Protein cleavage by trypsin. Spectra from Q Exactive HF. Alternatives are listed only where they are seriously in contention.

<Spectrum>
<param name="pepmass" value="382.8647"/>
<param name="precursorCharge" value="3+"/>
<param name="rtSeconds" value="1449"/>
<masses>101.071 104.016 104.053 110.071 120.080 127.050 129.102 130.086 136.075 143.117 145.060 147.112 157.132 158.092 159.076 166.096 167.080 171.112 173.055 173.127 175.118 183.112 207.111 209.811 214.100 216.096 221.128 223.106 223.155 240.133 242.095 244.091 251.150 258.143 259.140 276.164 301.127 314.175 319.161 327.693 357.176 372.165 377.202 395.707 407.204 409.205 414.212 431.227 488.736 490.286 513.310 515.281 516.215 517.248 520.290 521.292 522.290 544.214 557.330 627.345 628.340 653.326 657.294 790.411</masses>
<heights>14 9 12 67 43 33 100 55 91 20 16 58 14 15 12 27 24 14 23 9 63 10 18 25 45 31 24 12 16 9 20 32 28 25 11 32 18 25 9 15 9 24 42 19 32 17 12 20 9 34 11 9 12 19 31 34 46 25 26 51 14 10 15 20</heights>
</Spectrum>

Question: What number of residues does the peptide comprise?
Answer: The peptide has 10 residues.

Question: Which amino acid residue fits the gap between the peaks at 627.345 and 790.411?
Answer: Gap: 163.066 | Match: tyrosine (Y) | Residue mass: 163.063

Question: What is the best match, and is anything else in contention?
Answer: LGDAYHITEK
Chance of being right: 99%

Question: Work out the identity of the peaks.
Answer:
  147.112 y1
  377.202 y3
  490.286 y4
  627.345 y5
  314.175 y5²⁺
  790.411 y6
  395.707 y6²⁺
  431.227 y7²⁺
  488.736 y8²⁺
  517.248 y9²⁺
  171.112 b2
  357.176 b4
  657.294 b6
  129.102 y1-H2O
  130.086 y1-NH3
  143.117 a2
  258.143 a3
  244.091 int GDA
  372.165 int AYH
  414.212 int YHI
  110.071 imm(H)
  136.075 imm(Y)

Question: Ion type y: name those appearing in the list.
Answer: y1, y3, y4, y5, y6, y7, y8 and y9.

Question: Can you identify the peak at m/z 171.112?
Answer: m/z 171.112: b2, the first 2 residues (LG), charge 1+.

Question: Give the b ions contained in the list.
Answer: b2, b4 and b6.

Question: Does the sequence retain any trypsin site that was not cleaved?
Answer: Missed cleavages: none.